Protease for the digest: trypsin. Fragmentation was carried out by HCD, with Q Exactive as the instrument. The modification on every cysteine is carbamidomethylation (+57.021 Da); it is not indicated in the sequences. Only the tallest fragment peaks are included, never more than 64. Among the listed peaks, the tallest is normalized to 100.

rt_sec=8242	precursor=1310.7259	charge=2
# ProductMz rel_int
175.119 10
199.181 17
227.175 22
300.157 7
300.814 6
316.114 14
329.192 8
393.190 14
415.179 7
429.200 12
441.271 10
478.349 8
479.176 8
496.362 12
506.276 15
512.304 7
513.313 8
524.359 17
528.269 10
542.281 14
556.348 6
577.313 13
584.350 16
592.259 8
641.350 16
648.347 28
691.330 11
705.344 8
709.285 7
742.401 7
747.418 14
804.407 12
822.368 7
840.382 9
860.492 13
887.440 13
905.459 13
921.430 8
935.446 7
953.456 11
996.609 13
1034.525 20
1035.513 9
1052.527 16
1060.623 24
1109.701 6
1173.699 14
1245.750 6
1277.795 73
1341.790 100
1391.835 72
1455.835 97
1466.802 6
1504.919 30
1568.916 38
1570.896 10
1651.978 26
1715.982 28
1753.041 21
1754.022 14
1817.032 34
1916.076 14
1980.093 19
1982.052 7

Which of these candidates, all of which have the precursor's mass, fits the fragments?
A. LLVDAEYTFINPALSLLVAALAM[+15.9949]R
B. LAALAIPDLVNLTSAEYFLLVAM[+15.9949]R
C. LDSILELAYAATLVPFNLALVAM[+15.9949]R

LLVDAEYTFINPALSLLVAALAM[+15.9949]R, listed as A. Matched b and y ions: 22 for A, 3 for B and 3 for C.

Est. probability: 99%
Labelled peaks: y1 = 175.119 | a2 = 199.181 | b2 = 227.175 | int. DAE = 316.114 | y3-CH4SO = 329.192 | y3 = 393.190 | int. VDAE = 415.179 | b4 = 441.271 | int. DAEY = 479.176 | y4 = 506.276 | b5 = 512.304 | y5-CH4SO = 513.313 | y5 = 577.313 | y6-CH4SO = 584.350 | b6 = 641.350 | y6 = 648.347 | y7 = 747.418 | b7 = 804.407 | y8 = 860.492 | b8-H2O = 887.440 | b8 = 905.459 | b9-H2O = 1034.525 | b9 = 1052.527 | y10 = 1060.623 | y11-CH4SO = 1109.701 | y11 = 1173.699 | y13-CH4SO = 1277.795 | y13 = 1341.790 | y14-CH4SO = 1391.835 | y14 = 1455.835 | y15-CH4SO = 1504.919 | y15 = 1568.916 | y16-CH4SO = 1651.978 | y16 = 1715.982 | y17-CH4SO = 1753.041 | y17 = 1817.032 | y18 = 1980.093